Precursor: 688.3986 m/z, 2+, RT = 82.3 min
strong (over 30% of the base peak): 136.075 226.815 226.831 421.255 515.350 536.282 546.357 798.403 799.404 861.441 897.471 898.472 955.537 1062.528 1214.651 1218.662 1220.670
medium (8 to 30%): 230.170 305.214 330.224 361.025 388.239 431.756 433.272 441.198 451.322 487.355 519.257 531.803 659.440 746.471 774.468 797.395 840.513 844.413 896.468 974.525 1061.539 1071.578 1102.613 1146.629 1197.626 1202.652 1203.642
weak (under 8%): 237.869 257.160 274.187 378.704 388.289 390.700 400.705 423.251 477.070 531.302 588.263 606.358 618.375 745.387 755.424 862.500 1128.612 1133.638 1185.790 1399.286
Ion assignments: 274.187 [y2 +VR] | 421.255 [y3 +F] | 536.282 [y4 +D] | 861.441 [y7 +PLD] | 974.525 [y8 +L] | 515.350 [b2 +[+304.2071]-PL] | 840.513 [b5 +PLD] | 955.537 [b6 +D] | 1102.613 [b7 +F] | 257.160 [y2-NH3] | 519.257 [y4-NH3] | 844.413 [y7-NH3] | 487.355 [a2] | 441.198 [internal PLDD] | 588.263 [internal PLDDF] | 305.214 [intact tag]
Potential peptides:
- [+304.2071]-PLPLDDFVR 99%
Calculated monoisotopic mass: 1374.7832 Da; Error: -0.4 ppm; Intensity explained: 29%; Backbone bonds with an ion: 5 of 8; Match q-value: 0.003; Measured neutral mass: 1374.783 Da; Residues the ladder does not order: P3-D5, V8-R9

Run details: Proteolysis was carried out with trypsin. Measurements were performed with Orbitrap Fusion Lumos as the instrument.